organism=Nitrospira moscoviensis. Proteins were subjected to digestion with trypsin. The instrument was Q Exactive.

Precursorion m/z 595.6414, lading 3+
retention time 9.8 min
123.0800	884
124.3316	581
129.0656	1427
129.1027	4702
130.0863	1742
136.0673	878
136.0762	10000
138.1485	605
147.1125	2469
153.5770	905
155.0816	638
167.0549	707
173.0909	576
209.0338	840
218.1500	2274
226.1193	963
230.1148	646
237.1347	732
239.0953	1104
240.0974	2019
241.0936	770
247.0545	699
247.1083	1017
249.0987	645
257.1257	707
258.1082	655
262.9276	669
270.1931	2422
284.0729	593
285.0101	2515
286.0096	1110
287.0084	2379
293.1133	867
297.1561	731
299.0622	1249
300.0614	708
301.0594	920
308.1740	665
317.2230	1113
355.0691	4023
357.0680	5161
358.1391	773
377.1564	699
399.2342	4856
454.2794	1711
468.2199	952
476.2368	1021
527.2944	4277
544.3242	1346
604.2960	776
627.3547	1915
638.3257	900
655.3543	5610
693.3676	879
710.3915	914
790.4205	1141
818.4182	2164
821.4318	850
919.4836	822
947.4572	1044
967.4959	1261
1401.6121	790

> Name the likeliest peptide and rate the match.
RLEQQYEQQQHVAK
Match confidence: very high, 99%

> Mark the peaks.
129.1027 y1-H2O; 130.0863 y1-NH3; 136.0762 immonium Y; 147.1125 y1; 218.1500 y2; 230.1148 int(EQ-CO); 237.1347 int(HV); 240.0974 int(EQ-H2O); 257.1257 int(QQ); 258.1082 int(EQ); 270.1931 b2; 293.1133 int(YE); 308.1740 int(HVA); 317.2230 y3; 399.2342 b3; 454.2794 y4; 527.2944 b4; 627.3547 a5; 638.3257 b5-NH3; 655.3543 b5; 693.3676 y6-NH3; 710.3915 y6; 790.4205 a6; 818.4182 b6; 821.4318 y7-NH3; 947.4572 b7; 967.4959 y8

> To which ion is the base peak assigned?
m/z 136.0762 is identified as immonium Y, representing the immonium ion of tyrosine.

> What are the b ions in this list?
b2, b3, b4, b5, b6 and b7.

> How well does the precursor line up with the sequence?
The calculated m/z comes out at 595.6395, for an error of +3.3 ppm.

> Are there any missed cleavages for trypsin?
n = 1; after R1.